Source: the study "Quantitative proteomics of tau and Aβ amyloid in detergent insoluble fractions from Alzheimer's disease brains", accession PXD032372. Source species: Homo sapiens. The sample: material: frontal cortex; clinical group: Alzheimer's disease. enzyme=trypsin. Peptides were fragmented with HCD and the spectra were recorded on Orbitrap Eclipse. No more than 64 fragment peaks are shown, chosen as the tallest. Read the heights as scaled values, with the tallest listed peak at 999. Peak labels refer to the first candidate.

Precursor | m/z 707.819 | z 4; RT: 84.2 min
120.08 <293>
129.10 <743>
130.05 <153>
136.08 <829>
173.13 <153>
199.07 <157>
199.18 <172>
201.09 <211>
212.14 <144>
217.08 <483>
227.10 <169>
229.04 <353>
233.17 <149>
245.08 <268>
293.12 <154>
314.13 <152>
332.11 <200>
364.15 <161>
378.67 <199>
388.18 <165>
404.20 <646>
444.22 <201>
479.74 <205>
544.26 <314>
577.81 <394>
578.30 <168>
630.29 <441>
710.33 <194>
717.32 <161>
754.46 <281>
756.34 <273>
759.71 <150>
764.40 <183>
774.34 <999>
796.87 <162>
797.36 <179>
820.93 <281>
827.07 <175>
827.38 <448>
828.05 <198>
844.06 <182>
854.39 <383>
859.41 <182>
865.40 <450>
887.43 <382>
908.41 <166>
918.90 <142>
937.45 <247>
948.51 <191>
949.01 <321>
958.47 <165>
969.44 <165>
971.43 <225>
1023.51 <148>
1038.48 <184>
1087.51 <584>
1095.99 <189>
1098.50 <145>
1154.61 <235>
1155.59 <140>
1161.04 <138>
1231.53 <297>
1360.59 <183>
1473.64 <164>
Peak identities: 971.43: y17^2+, 404.20: b4, 630.29: b6 +PE, 717.32: b7 +S, 774.34: b8 +G, 887.43: b9 +L, 444.22: b9^2+, 958.47: b10 +A, 479.74: b10^2+, 1087.51: b11 +E, 544.26: b11^2+, 759.71: b21^3+, 827.07: b23^3+ +SD, 865.40: b24^3+ +N[Deamidated], 908.41: b25^3+ +E, 217.08: y2-H2O, 332.11: y3-H2O, 212.14: b2-CH4SO, 756.34: b8-H2O, 378.67: b8-H2O^2+, 1023.51: b11-CH4SO, 937.45: b17-NH3^2+, 201.09: int. AE, 227.10: int. PE, 245.08: int. N[Deamidated]E, 293.12: int. EY, 314.13: int. PES, 364.15: int. AEY, 120.08: immonium F, 136.08: immonium Y
Match: KM[Oxidation]GAPESGLAEYLFDKHTLGDSDN[Deamidated]ES - moderate
Measured neutral mass: 2827.247 Da